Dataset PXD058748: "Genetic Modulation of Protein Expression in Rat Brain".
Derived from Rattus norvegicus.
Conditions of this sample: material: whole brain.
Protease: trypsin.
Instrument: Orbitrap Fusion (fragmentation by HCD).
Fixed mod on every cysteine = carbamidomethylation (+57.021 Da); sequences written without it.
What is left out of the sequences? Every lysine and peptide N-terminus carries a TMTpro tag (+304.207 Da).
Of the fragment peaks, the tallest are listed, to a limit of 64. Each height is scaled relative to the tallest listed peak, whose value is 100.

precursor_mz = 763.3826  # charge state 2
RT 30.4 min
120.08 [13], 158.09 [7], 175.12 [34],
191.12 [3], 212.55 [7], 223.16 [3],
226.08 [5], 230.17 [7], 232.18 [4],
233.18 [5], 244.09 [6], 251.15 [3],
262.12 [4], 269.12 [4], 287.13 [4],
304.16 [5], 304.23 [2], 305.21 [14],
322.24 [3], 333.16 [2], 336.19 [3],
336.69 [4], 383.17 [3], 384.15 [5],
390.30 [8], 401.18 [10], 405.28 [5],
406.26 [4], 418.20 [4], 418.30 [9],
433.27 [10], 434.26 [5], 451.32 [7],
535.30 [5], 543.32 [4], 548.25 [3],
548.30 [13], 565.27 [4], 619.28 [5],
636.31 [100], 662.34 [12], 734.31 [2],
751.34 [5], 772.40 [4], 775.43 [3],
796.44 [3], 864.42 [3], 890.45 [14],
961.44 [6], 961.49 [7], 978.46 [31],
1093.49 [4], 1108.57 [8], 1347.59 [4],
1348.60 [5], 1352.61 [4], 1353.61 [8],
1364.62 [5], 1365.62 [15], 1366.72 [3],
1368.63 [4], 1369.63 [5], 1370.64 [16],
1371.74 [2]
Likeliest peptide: QDNLDAFNER (prob. 0.99)
Chemical formula: C58[13C]7H101N17[15N]2O23
Share of listed intensity explained: 64%
Backbone bonds with an ion: 9 of 9
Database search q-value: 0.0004
Species: Rattus norvegicus
Precursor neutral mass: 1524.751 Da
Annotated peaks: 636.31 y_5 | 175.12 y_1 | 978.46 y_8 | 305.21 cleaved tag | 890.45 b_5 | 548.30 b_2 | 120.08 imm. F | 662.34 b_3 | 433.27 b_1 | 401.18 y_3-NH3 | 158.09 y_1-NH3 | 961.49 b_6 | 244.09 internal-NE | 961.44 y_8-NH3 | 304.16 y_2 | 619.28 y_5-NH3 | 405.28 a_1 | 226.08 internal-NE-H2O | 751.34 y_6 | 418.20 y_3 | 565.27 y_4 | 1093.49 y_9 | 262.12 internal-FN | 287.13 y_2-NH3 | 775.43 b_4 | 864.42 y_7 | 548.25 y_4-NH3 | 734.31 y_6-NH3 | 333.16 internal-AFN